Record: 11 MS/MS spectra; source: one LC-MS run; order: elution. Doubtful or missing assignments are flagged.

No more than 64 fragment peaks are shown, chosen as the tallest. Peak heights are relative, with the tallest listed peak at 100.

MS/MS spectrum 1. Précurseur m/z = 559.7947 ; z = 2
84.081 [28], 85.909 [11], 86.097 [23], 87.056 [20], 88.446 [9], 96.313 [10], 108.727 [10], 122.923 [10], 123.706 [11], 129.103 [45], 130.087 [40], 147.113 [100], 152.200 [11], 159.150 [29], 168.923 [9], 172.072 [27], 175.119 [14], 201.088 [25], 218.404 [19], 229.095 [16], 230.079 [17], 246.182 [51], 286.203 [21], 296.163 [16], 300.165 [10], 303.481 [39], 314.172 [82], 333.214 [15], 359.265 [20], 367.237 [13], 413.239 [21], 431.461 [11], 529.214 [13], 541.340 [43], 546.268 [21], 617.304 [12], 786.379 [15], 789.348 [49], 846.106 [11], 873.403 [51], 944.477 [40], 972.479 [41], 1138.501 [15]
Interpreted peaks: y1 +K = 147.11, y2 +V = 246.18, y3 +S = 333.21, b2 +GN = 172.07, b7 = 786.38, b8 +S = 873.40, b9 +V = 972.48, y1-H2O = 129.10, y1-NH3 = 130.09, a9 = 944.48, K-NH3 immonium = 84.08, L/I immonium = 86.10, N immonium = 87.06
Sequence: GNLSREESVK - likely
Probably mixed in: GGNVGDAGGAADR (2+), giving y1 = 175.12, b3 = 229.10, y6 = 546.27, y7 = 617.30, y9 = 789.35

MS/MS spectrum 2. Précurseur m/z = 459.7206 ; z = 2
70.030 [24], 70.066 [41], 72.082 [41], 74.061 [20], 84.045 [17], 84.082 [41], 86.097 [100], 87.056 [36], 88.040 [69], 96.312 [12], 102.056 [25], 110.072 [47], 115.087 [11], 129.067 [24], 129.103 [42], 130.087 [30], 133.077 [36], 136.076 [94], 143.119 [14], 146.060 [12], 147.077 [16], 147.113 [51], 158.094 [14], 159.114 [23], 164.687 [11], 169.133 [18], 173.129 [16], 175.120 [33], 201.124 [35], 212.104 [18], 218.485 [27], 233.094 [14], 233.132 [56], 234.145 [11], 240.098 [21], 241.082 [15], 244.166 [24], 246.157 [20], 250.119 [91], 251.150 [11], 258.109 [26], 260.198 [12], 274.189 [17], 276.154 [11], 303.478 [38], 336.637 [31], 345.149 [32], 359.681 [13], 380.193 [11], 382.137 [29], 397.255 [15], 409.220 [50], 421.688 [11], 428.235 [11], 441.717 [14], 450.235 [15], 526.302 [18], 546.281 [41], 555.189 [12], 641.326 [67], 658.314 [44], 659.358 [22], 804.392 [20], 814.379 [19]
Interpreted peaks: y1 +K = 147.11, y2 +L = 260.20, y3 +H = 397.26, y4 +E = 526.30, y5 +D = 641.33, y6 +Y = 804.39, y1-H2O = 129.10, y1-NH3 = 130.09, a1 = 87.06, a2 = 250.12, internal EHL = 380.19, internal DEH = 382.14, E-H2O immonium = 84.05, K-NH3 immonium = 84.08, L/I immonium = 86.10, D immonium = 88.04, E immonium = 102.06, H immonium = 110.07, Y immonium = 136.08
Sequence: NYDEHLK - near certain

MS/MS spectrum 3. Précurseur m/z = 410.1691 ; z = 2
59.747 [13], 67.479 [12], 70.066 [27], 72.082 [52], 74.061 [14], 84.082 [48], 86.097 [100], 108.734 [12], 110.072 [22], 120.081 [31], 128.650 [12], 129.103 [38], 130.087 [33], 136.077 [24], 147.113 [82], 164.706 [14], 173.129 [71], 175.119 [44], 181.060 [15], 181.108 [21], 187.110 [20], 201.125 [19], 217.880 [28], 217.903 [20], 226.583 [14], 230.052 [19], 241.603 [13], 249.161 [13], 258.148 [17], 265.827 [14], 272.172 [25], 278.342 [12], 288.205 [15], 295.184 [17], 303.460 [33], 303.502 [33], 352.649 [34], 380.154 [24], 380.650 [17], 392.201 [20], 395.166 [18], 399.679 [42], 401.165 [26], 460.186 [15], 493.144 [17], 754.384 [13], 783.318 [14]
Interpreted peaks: nothing assigned
Sequence: not identified

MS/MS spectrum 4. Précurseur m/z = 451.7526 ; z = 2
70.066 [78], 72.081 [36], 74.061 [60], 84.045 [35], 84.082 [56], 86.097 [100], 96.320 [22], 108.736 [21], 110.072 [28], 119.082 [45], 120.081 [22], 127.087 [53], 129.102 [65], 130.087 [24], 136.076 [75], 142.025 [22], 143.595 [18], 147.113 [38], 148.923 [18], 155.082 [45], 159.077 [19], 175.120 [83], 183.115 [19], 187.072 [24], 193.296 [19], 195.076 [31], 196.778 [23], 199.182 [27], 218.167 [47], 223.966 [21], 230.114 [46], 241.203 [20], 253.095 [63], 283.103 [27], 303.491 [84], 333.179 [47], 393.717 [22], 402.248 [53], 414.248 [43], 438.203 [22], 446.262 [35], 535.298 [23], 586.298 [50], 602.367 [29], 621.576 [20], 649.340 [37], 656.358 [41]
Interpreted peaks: nothing assigned
Sequence: unassigned

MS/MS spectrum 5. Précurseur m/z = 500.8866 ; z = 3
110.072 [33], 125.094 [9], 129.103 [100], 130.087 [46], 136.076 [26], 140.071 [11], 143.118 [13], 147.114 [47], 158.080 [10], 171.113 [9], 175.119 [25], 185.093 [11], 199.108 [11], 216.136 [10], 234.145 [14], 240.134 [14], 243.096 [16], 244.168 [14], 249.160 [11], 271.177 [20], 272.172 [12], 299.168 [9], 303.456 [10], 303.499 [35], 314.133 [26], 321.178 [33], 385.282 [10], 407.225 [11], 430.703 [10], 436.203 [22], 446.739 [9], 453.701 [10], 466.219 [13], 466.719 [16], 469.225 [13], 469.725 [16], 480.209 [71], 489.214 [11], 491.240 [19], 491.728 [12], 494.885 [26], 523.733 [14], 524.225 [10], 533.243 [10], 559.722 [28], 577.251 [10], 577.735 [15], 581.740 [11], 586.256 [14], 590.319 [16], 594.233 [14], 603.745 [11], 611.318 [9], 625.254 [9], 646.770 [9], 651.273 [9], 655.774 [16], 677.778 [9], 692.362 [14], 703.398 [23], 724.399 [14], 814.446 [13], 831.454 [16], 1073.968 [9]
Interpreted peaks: nothing assigned
Sequence: none found

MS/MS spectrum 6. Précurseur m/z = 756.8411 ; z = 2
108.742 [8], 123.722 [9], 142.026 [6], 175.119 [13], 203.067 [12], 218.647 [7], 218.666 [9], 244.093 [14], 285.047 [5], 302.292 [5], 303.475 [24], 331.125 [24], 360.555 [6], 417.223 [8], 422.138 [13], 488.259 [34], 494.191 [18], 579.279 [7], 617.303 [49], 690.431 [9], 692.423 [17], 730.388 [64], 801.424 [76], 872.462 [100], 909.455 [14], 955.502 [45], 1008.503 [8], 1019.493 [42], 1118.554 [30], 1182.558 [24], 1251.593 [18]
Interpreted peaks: nothing assigned
Sequence: unknown

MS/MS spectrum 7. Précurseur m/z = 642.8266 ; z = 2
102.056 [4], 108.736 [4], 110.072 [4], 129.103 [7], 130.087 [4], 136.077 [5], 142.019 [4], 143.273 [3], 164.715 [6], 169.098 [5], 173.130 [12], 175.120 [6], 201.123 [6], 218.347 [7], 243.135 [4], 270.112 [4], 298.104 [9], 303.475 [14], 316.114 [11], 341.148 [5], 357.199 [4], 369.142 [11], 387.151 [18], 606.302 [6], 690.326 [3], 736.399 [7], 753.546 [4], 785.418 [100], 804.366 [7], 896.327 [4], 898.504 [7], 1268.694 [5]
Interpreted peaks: y1 +R = 175.12, y7 = 785.42, y8 +I = 898.50, b3 +EDA = 316.11, b4 +A = 387.15, b3-H2O = 298.10, b4-H2O = 369.14, a1 = 102.06, internal VT-CO = 173.13, internal VT = 201.12
Sequence: EDAAIPVTTPDR - very likely

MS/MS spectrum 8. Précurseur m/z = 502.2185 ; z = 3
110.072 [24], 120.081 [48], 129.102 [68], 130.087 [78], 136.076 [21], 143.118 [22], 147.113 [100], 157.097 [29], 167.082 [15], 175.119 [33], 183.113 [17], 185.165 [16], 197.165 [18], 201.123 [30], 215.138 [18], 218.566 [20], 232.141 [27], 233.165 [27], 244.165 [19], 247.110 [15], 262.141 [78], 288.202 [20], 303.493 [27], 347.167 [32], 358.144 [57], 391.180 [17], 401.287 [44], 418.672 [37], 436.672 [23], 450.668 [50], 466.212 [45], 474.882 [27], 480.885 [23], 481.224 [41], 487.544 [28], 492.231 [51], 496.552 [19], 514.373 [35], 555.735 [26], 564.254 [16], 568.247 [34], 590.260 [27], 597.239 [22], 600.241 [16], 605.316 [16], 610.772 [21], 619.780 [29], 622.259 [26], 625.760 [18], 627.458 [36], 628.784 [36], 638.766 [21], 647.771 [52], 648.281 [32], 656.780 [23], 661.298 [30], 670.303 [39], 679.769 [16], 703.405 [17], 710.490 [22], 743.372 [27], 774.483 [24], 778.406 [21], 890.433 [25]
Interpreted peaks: nothing assigned
Sequence: no reliable match

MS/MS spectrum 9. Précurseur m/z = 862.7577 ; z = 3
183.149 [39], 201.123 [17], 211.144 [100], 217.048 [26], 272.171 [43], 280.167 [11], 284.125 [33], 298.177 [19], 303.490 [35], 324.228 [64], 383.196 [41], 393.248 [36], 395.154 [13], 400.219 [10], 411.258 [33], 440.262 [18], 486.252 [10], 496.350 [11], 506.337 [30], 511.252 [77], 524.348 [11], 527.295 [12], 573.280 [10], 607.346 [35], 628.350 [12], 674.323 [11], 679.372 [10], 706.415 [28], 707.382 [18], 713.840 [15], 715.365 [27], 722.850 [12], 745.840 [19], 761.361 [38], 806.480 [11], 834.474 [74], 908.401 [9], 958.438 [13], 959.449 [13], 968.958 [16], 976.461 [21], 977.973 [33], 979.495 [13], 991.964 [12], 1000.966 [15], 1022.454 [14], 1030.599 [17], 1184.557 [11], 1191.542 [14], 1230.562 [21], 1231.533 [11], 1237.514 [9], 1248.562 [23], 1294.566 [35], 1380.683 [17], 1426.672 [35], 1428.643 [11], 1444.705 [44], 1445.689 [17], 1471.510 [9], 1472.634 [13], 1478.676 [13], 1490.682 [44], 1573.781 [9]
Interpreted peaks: nothing assigned
Sequence: not identified

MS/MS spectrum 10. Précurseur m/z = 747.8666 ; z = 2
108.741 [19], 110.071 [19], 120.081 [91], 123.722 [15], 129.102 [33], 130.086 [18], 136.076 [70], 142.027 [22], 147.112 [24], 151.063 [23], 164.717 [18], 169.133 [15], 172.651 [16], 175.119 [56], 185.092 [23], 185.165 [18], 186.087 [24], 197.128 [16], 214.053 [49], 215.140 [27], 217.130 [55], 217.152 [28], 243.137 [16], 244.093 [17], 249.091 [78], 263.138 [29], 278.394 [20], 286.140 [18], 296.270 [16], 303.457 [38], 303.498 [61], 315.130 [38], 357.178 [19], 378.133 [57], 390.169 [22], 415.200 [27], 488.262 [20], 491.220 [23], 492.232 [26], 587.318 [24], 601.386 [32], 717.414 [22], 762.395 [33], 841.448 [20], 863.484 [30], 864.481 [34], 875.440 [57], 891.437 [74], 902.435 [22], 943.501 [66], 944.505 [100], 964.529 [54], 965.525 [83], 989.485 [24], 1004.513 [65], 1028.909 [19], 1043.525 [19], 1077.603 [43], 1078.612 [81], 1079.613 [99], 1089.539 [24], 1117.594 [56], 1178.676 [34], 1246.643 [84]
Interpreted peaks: nothing assigned
Sequence: not identified

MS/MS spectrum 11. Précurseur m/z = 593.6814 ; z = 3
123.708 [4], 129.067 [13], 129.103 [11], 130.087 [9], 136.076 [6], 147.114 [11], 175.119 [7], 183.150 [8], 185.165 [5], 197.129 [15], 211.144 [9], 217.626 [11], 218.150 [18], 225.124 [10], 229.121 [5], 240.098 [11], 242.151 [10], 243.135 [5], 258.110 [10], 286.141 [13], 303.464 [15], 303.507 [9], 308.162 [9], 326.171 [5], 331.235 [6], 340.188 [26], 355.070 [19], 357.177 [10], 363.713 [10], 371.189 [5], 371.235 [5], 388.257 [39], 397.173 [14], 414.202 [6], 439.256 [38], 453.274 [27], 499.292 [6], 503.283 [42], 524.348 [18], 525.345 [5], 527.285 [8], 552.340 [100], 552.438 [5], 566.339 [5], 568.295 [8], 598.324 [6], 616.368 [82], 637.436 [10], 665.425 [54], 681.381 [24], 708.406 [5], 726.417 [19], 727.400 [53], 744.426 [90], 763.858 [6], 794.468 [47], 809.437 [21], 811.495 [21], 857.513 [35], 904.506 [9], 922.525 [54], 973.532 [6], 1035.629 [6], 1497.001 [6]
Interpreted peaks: nothing assigned
Sequence: unassigned

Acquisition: The biological source of the sample is Drosophila melanogaster. Recorded for this sample: material: cultured cells; medium: Schneider's Drosophila medium; time: 48 h. Digestion protease: trypsin. Mass spectrometer: Q Exactive HF. Fragmentation method: HCD.